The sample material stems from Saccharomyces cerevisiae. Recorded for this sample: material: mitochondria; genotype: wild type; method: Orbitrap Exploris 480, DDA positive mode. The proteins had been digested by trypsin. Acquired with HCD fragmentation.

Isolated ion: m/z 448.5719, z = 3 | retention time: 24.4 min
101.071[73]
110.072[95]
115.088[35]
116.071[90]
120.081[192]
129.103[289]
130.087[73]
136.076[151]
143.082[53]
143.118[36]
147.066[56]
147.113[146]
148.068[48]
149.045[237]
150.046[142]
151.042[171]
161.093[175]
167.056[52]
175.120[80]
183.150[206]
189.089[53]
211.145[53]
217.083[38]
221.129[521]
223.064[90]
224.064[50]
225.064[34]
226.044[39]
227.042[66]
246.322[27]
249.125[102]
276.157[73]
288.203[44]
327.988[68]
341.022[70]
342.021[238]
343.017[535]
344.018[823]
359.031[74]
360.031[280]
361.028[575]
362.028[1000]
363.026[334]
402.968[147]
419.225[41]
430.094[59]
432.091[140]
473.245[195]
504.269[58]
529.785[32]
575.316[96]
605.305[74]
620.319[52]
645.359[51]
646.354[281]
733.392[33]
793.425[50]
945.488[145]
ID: TSPLPDKWANSK
Reliability: strong
Modified residues: none | Molecular formula: C60H94N16O19 | Error: +4.3 ppm | Bond coverage: 7 of 11 | Source protein: Succinate dehydrogenase assembly factor 2, mitochondrial (SDH5, Q08230) | Species: Saccharomyces cerevisiae | Precursor neutral mass: 1342.694 Da | Order not fixed by the main ion series: T1-S2, P5-D6, A9-S11
Peak annotations: {"y1-H2O": 129.103, "y8++": 473.245, "a2": 161.093, "y1": 147.113, "y8": 945.488, "y5": 605.305, "y1-NH3": 130.087, "b2": 189.089, "y4": 419.225, "y6": 733.392, "y9++": 529.785}